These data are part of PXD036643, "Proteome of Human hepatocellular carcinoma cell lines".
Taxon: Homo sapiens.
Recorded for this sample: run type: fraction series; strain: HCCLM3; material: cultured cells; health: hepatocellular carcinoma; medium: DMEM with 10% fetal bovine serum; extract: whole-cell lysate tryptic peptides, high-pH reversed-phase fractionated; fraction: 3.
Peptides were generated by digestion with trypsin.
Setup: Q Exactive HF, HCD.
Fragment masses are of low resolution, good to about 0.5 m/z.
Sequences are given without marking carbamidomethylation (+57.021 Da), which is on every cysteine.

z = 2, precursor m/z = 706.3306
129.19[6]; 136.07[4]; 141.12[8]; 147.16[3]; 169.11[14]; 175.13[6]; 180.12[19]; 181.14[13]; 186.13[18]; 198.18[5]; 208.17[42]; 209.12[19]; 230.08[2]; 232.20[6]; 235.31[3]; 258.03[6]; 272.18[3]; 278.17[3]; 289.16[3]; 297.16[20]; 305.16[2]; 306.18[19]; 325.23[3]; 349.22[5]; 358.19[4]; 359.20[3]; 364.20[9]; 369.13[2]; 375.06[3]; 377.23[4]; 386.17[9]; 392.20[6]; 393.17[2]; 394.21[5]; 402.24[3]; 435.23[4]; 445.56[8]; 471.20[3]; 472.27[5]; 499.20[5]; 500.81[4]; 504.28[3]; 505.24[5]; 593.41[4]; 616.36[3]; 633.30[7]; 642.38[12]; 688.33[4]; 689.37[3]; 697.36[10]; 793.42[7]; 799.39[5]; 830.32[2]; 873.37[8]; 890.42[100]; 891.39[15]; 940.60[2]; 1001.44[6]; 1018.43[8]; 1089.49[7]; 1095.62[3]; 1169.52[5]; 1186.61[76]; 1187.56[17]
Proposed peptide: QPPAQPCQLCGR (confidence 99%)
PTMs: only the fixed ones | Precursor mass error: -2.1 ppm | Share of listed intensity explained: 62% | Bond coverage: 10 of 11 | Source protein: Zinc finger protein 428 (ZNF428, Q96B54) | Protein's organism: Homo sapiens | Observed mass: 1410.647 Da | Termini: one end was not made by the enzyme
Ions assigned: {"890.42": "y7", "1186.61": "y10", "208.17": "b2-H2O", "306.18": "b3-NH3", "1187.56": "y10 13C", "891.39": "y7 13C", "642.38": "y11^2", "697.36": "parent-H2O^2", "873.37": "y7-NH3", "1018.43": "y8", "1089.49": "y9", "793.42": "y6", "633.30": "y5", "1001.44": "y8-NH3", "175.13": "y1", "392.20": "y3", "232.20": "y2", "1169.52": "y10-NH3", "394.21": "b4", "198.18": "a2", "377.23": "b4-NH3", "504.28": "b5-H2O", "616.36": "y5-NH3", "375.06": "y3-NH3", "305.16": "b3-H2O", "393.17": "y3 13C"}